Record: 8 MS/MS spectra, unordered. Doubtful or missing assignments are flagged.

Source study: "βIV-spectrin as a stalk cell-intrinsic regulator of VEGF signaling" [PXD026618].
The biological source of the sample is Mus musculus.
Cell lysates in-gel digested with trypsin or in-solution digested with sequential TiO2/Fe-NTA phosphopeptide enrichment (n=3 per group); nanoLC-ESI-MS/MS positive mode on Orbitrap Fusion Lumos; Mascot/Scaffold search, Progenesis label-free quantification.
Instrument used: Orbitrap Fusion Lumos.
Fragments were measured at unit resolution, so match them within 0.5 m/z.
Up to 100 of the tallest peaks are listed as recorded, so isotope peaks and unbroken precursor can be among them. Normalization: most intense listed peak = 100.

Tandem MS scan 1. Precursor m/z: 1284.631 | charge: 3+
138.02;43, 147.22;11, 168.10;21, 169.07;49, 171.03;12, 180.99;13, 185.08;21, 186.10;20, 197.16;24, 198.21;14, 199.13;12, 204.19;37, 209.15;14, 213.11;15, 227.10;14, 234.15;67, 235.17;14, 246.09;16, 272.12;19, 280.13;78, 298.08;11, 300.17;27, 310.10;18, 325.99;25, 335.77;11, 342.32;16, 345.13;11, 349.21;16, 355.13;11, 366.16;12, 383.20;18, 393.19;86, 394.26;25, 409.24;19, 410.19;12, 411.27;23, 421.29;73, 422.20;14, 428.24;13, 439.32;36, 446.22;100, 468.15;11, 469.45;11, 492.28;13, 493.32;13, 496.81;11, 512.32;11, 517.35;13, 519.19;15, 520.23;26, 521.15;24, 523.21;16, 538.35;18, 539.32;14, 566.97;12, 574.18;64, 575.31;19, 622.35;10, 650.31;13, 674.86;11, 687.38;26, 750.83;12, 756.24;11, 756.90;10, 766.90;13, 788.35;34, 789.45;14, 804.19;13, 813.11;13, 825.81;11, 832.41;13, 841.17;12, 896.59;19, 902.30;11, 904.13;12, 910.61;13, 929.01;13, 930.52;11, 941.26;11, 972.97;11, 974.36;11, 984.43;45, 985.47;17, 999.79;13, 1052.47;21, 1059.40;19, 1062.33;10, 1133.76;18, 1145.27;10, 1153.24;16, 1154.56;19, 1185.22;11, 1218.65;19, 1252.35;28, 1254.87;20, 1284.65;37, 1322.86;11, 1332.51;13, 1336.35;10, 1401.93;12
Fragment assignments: none
Possible peptides: unknown

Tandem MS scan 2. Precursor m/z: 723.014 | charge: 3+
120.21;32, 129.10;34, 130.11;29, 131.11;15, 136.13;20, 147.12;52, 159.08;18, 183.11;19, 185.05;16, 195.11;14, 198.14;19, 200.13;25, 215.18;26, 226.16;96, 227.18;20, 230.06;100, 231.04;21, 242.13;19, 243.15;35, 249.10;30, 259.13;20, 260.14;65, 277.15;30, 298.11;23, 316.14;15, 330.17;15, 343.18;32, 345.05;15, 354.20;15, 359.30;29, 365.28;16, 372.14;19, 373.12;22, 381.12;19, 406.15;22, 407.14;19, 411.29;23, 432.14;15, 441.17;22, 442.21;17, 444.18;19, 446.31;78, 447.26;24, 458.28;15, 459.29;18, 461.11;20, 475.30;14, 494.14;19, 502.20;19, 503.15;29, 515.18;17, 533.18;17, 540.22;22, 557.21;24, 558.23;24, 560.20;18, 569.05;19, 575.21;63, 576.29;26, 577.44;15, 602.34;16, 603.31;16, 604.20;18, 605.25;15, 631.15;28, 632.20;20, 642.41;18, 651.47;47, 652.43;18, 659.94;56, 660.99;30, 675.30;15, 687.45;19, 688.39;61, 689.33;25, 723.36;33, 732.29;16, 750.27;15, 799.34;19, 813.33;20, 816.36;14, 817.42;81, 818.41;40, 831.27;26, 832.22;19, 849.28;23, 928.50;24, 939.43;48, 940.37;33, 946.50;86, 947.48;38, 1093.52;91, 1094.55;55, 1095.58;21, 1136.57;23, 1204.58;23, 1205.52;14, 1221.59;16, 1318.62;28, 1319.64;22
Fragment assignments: b3++ or y1-H2O = 129.10; y1 = 147.12; b2-NH3 = 183.11; b2 = 200.13; b5++ = 230.06; y2 = 260.14; b7++ or a4 = 316.14; y3-NH3 = 330.17; b5-H2O = 441.17; b9++ = 446.31; b5 = 459.29; y5 = 557.21; b7 = 631.15; b11 = 1093.52; b11 13C = 1094.55
Possible peptides: {"KAGSDGDIM(ox)DSSTETPPISIK as its M+2 isotope": "very strong"}
Modifications: oxidation on M9

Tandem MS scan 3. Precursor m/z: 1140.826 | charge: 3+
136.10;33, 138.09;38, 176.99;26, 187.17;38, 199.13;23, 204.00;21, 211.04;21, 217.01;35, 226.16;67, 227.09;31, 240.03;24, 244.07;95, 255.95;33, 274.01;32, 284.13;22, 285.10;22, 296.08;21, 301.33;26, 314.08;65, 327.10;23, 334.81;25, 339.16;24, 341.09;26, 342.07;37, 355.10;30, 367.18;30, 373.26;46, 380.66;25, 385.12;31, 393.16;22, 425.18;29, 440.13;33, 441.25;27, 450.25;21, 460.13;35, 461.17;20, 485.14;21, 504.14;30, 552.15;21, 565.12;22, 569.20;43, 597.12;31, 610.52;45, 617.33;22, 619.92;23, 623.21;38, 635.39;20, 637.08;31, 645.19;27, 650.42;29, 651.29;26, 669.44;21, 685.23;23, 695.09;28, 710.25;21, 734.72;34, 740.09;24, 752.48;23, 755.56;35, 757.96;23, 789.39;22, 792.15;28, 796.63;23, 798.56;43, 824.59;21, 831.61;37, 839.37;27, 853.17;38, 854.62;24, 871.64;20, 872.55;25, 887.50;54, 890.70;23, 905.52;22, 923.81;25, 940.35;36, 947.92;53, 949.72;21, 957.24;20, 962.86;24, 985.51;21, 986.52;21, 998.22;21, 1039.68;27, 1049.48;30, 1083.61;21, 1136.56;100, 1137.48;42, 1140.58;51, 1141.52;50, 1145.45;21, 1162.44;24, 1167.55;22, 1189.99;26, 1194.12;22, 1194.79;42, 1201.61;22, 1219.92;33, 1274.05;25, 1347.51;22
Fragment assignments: none
Possible peptides: unassigned

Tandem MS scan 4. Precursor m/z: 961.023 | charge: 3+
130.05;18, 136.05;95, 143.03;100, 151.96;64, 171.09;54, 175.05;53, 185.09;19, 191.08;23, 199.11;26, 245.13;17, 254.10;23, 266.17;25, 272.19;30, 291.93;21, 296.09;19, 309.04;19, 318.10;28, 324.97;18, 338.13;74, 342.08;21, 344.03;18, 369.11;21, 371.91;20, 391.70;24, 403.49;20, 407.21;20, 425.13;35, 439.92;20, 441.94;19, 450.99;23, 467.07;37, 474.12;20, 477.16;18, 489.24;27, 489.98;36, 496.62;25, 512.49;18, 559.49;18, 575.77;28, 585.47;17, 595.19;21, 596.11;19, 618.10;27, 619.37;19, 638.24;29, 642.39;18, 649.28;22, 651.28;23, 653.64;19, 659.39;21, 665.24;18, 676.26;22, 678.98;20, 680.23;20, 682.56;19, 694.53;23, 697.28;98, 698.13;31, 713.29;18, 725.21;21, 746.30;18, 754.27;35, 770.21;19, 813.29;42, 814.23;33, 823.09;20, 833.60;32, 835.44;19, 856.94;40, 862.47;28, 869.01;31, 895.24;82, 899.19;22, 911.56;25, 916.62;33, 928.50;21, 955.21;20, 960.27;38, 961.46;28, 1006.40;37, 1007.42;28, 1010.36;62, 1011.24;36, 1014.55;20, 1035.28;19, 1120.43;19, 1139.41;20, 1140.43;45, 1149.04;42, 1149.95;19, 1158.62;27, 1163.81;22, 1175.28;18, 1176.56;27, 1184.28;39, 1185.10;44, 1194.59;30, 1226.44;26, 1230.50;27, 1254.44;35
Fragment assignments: Imm-Y = 136.05; a2 = 143.03; b2 = 171.09; y1 = 175.05; b3 = 318.10; y2 = 338.13; y3 = 467.07; y9++ = 619.37; b7 = 659.39; y5-NH3 = 680.23; y5 = 697.28; y5 13C = 698.13; y7-H3PO4 = 895.24; precursor-H3PO4+++ = 928.50; precursor-H2O+++ = 955.21; y8-H3PO4 = 1010.36; y8-H3PO4 13C = 1011.24; y16-H3PO4++ = 1014.55; b18++ = 1035.28; y9-H3PO4 = 1139.41; y10-H3PO4 = 1254.44
Possible peptides: {"GLM(ox)AGGRPEGQYS(ph)EDEDT(ph)DTEEYR": "moderate", "GLM(ox)AGGRPEGQY(ph)SEDEDT(ph)DTEEYR": "very weak"}

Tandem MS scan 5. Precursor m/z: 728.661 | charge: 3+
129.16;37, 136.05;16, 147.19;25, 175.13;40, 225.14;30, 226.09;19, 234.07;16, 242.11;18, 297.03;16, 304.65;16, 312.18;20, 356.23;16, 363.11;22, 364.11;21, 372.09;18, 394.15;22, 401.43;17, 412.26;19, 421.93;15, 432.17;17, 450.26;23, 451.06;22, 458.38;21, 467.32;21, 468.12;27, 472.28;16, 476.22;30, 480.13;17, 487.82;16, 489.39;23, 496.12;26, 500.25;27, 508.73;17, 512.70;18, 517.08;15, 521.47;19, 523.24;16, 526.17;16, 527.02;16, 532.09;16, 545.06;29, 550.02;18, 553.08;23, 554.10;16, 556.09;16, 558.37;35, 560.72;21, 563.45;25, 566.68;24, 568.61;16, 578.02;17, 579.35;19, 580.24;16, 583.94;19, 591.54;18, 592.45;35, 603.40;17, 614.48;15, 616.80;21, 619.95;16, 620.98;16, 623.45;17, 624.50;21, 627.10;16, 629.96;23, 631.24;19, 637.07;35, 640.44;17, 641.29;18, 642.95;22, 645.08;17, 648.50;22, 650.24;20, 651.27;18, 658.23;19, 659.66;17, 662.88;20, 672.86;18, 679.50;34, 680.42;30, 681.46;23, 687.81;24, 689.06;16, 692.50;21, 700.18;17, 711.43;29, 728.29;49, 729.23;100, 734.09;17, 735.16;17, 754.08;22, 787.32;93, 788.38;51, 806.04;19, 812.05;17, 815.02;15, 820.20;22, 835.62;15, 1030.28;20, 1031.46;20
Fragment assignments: y1 = 175.13; b2 = 225.14; b3 = 312.18; y3 = 363.11; b5-H3PO4 = 468.12; y4 = 476.22; b11++ = 578.02; b18+++ = 637.07; y7 = 787.32; y7 13C = 788.38; b16-H3PO4++ = 806.04
Possible peptides: {"HSSSS(ph)PVSGTM(ox)DKPVDLSTR": "weak", "HSSS(ph)SPVSGTM(ox)DKPVDLSTR": "very weak", "HSSSSPVS(ph)GTM(ox)DKPVDLSTR": "very weak", "HSS(ph)SSPVSGTM(ox)DKPVDLSTR": "very weak"}

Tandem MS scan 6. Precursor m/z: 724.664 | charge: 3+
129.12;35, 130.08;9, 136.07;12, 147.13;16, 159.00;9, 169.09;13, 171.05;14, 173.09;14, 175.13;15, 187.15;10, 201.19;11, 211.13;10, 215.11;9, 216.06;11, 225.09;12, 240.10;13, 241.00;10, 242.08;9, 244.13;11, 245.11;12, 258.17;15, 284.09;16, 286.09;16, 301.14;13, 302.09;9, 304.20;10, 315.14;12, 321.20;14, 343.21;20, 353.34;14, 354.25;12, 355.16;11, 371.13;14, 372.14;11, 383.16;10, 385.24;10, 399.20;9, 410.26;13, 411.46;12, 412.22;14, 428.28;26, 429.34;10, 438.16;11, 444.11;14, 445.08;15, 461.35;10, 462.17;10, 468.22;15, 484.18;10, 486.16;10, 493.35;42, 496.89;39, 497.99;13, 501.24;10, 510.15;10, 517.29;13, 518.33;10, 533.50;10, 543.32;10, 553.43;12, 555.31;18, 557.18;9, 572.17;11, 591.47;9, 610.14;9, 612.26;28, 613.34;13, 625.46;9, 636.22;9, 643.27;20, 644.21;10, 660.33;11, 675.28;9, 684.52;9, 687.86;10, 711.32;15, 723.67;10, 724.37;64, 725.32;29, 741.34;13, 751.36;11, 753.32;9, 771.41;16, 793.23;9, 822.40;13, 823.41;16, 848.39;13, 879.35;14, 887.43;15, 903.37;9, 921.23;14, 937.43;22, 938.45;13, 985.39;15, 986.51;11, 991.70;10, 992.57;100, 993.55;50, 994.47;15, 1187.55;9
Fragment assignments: y1-H2O = 129.12; y1 = 147.13; b2-H2O = 240.10; b2 = 258.17; b5++ = 301.14; y3-NH3 = 304.20; y3 = 321.20; b4-H2O = 468.22; b9++ or y9++ = 493.35; y5 = 517.29; y7 = 741.34; b7 = 771.41; y9-H3PO4 = 887.43; y9 = 985.39; y9 13C = 986.51; b11 or y11 = 1187.55
Possible peptides: {"EKEVDGLLTSDPM(ox)GS(ph)PVSSK": "very strong"}
Modifications: oxidation on M13 and phosphorylation on S15

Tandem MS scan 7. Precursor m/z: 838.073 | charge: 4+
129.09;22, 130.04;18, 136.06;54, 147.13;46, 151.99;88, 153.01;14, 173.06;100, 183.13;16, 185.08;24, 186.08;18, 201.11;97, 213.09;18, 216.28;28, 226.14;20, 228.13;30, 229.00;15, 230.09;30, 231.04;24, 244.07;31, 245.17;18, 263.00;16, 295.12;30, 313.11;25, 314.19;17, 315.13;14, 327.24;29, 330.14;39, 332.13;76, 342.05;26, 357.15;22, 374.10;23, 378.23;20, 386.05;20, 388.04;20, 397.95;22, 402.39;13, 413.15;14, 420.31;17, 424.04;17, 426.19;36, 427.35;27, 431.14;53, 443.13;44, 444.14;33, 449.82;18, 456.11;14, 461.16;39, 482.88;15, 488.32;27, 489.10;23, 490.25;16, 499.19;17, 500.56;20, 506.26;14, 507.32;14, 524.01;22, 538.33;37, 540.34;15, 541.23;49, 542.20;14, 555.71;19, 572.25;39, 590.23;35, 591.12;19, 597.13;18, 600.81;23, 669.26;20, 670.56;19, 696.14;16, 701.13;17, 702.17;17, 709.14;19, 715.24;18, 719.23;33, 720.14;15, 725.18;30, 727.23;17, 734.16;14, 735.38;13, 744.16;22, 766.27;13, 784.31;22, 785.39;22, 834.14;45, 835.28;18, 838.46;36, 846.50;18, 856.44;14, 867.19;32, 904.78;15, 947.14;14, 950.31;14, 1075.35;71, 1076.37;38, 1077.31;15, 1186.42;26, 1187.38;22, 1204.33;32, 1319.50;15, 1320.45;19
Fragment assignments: y1-H2O = 129.09; y1 = 147.13; a2 = 173.06; b2 = 201.11; b3 = 330.14; y3 = 332.13; b4-H2O = 413.15; b4 = 431.14; y4 = 461.16; y10-H3PO4++ = 538.33; y5 = 590.23; y6 = 719.23; y6 13C = 720.14; b8 = 856.44; y15++ or y16-H3PO4++ = 904.78; y10-H3PO4 = 1075.35; y10-H3PO4 13C = 1076.37; y11-H3PO4 = 1204.33; y12-H3PO4 or y23-H3PO4++ = 1319.50
Possible peptides: {"AEETPSQLDQDTQVQDM(ox)DEGS(ph)DDEEEGQK": "strong"}
Modifications: oxidation on M17 and phosphorylation on S21

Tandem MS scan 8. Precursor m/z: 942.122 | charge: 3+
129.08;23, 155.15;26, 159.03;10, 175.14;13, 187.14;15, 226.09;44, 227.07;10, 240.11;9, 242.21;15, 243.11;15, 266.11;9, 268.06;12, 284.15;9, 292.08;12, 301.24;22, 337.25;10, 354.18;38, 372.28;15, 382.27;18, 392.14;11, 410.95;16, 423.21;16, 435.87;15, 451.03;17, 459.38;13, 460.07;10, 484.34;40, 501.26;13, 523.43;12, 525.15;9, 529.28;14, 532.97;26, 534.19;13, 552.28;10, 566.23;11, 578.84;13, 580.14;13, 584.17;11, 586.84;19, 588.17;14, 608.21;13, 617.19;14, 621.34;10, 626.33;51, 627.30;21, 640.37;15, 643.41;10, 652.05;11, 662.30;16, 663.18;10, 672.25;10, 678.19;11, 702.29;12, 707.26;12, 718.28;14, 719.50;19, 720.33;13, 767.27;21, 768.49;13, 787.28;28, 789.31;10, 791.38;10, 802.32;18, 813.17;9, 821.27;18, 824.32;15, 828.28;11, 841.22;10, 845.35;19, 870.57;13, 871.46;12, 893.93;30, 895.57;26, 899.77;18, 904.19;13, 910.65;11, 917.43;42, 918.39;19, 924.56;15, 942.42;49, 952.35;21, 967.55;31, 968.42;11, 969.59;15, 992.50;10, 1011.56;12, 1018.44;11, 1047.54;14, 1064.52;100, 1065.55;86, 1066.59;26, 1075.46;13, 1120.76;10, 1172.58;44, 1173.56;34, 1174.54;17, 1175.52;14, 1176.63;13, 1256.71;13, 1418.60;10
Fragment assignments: y1-H2O = 129.08; a2 = 159.03; b2 = 187.14; y2-H2O = 226.09; y3-NH3 = 284.15; y3 = 301.24; b4-H2O = 354.18; y9++ or b9++ = 459.38; y5 = 529.28; y6 = 626.33; y6 13C = 627.30; b8-H2O or y8-H2O = 802.32; y17++ = 813.17; y9 = 917.43; y9 13C = 918.39; y10 = 1018.44; y11 = 1075.46; y12 = 1172.58; y12 13C = 1173.56
Possible peptides: {"GEQGFM(ox)GPPGPQGQPGLPGTPGHPVEGPK as its M+1 isotope": "strong"}
Modifications: oxidation on M6